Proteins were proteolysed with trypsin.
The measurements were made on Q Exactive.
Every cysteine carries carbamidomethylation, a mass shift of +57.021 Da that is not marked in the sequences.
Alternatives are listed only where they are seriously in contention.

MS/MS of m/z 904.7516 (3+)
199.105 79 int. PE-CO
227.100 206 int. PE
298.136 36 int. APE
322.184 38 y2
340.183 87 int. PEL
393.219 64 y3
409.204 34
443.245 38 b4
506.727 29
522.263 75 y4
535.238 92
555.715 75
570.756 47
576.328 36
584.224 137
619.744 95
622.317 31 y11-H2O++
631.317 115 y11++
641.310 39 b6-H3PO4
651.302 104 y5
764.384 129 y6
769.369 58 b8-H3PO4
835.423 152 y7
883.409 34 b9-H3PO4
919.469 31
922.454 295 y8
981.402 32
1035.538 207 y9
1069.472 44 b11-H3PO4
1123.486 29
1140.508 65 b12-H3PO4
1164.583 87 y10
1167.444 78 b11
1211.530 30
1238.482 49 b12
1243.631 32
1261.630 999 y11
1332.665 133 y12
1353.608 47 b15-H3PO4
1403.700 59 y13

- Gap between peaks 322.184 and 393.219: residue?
  The peaks are 71.035 apart, matching alanine (A) with residue mass 71.037.

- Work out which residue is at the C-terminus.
  Arginine (R)

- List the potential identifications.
  LSLES(+79.97)EGANEGAAAAPELSALEEAFR
Probability correct: 95%
Other candidates: LS(+79.97)LESEGANEGAAAAPELSALEEAFR, 5%
Same sequence; the site is what is uncertain.

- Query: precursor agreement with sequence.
  Since the calculated m/z is 904.7515, the error works out to +0.1 ppm.

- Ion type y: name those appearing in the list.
  y2, y3, y4, y5, y6, y7, y8, y9, y10, y11, y12 and y13.

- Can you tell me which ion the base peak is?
  m/z 1261.630, ion y11, the last 11 residues (PELSALEEAFR), charge 1+.